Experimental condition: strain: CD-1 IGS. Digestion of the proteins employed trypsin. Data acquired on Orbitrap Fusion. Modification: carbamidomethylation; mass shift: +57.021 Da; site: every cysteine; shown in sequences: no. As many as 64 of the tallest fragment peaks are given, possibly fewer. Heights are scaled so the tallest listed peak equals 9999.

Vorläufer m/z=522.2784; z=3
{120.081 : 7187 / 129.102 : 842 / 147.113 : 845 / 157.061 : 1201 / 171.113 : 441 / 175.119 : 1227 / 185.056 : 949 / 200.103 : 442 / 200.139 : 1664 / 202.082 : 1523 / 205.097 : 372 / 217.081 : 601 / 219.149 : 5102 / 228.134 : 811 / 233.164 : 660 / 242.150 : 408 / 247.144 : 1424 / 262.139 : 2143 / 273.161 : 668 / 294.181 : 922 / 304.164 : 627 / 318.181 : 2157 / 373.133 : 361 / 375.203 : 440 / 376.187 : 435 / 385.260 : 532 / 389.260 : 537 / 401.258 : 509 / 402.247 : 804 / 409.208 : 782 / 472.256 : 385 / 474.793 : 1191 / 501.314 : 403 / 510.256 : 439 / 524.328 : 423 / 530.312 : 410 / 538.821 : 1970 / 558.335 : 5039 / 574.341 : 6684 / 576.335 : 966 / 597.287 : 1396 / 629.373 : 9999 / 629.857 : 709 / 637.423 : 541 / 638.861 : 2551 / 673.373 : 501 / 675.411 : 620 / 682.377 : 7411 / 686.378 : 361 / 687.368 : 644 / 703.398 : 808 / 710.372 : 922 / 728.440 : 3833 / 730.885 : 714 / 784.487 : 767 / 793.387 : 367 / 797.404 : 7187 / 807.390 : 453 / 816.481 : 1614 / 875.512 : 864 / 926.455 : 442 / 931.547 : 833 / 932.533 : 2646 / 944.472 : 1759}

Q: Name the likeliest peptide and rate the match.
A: SNSEAQFFLRPLR
Confidence: confident
Next best: none close

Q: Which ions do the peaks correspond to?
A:
120.081 Imm-F
175.119 y1
185.056 b2-NH3
202.082 b2
385.260 y3
401.258 y6++
474.793 y7++
524.328 y4-NH3
530.312 y8-NH3++
538.821 y8++
574.341 y9++
629.857 y10-H2O++
638.861 y10++
673.373 y11-H2O++
682.377 y11++
730.885 y12-NH3++
784.487 y6-NH3
931.547 y7-NH3

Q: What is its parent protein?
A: Contactin-associated protein 1 (Cntnap1, O54991), residues 766 to 778.